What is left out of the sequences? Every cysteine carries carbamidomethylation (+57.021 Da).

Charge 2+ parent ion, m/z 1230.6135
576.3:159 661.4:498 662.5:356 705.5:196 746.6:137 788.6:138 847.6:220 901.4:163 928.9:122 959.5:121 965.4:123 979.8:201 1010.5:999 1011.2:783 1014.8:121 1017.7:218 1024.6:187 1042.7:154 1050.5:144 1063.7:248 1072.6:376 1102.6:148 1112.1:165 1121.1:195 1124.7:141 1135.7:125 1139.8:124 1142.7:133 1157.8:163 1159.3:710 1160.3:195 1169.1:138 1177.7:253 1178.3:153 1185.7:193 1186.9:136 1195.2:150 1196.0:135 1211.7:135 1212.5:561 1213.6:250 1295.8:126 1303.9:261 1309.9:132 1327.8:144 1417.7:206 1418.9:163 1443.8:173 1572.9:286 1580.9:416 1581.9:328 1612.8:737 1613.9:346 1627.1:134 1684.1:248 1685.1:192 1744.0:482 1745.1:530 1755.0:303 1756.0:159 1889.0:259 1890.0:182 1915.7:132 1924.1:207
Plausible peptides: no reliable match
Observed mass: 2459.212 Da

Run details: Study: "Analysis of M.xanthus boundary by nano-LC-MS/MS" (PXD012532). This sample is of Myxococcus xanthus DK 1622 origin. Sample details: strain: DK1622; material: colony cells from interaction zone; medium: CTT agar (1.5%); pairing: wild type with wild type (non-boundary); genotype: wild type. Peptides were produced with trypsin as the protease. Spectra were acquired by CID fragmentation; the instrument was LTQ Orbitrap Velos. The fragment scans are low resolution (about ±0.5 m/z).